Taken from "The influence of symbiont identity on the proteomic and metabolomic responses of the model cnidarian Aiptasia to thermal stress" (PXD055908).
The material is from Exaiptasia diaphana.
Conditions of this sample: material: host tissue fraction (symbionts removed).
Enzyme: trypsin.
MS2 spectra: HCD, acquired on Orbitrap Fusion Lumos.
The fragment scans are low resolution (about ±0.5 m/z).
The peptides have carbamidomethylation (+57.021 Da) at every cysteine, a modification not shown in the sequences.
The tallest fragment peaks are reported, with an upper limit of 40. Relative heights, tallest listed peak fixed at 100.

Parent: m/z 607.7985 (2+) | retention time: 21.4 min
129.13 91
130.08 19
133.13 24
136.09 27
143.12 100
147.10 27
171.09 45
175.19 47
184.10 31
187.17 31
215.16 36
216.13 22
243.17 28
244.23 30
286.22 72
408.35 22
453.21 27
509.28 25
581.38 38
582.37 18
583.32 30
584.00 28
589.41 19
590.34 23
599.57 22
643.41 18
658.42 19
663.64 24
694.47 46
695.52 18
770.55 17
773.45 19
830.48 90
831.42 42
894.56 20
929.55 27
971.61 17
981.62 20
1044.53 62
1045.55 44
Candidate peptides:
  AVDVGTYTSSSK (high)
PTMs: none
Chemical formula: C51H83N13O21
Protein match: G-protein coupled receptors family 3 profile domain-containing protein (A0A913XEA7)
Species: Exaiptasia diaphana
Order not fixed by the main ion series: A1-V2, T6-Y7
Annotated peaks:
129.13 y1-H2O
136.09 Y immonium
143.12 a2
147.10 y1
171.09 b2
286.22 b3
408.35 y4
509.28 y5
773.45 y7
830.48 y8
831.42 y8 M+1
894.56 b9
929.55 y9
981.62 b10
1044.53 y10
1045.55 y10 M+1